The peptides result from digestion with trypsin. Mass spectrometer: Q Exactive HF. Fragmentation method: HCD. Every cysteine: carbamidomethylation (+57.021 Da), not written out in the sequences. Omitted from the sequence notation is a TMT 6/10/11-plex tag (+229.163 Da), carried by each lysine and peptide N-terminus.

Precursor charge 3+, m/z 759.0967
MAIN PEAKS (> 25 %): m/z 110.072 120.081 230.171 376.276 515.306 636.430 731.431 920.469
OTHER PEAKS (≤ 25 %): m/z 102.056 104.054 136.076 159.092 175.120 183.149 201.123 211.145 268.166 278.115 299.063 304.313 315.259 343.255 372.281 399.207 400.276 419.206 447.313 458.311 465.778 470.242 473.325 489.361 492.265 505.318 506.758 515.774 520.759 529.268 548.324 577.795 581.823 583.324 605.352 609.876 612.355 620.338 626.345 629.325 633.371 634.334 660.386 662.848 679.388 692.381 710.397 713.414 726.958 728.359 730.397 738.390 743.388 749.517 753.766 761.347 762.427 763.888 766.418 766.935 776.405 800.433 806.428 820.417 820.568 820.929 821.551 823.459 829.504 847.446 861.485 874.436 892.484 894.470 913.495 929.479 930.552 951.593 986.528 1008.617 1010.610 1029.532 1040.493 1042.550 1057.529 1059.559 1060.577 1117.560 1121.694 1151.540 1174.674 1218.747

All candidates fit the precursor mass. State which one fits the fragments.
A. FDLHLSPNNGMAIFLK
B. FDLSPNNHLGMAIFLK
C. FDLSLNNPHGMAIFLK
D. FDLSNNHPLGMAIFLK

Best fit: D
Matching b and y ions: 13 for A, 16 for B, 14 for C and 22 for D.

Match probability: 99%
Fragment annotation:
376.28	y1
489.36	y2
636.43	y3
749.52	y4
951.59	y6
1008.62	y7
1121.69	y8
1218.75	y9
609.88	y9++
492.27	b2
605.35	b3
692.38	b4
806.43	b5
920.47	b6
1057.53	b7
529.27	b7++
577.80	b8++
634.33	b9++
662.85	b10++
728.36	b11++
763.89	b12++
820.42	b13++
1040.49	b7-NH3
520.76	b7-NH3++
1029.53	a7
183.15	int(PL-CO)
201.12	int(LS)
211.15	int(PL)
268.17	int(PLG)
399.21	int(PLGM)
470.24	int(PLGMA)
104.05	immonium M
110.07	immonium H
120.08	immonium F
230.17	whole tag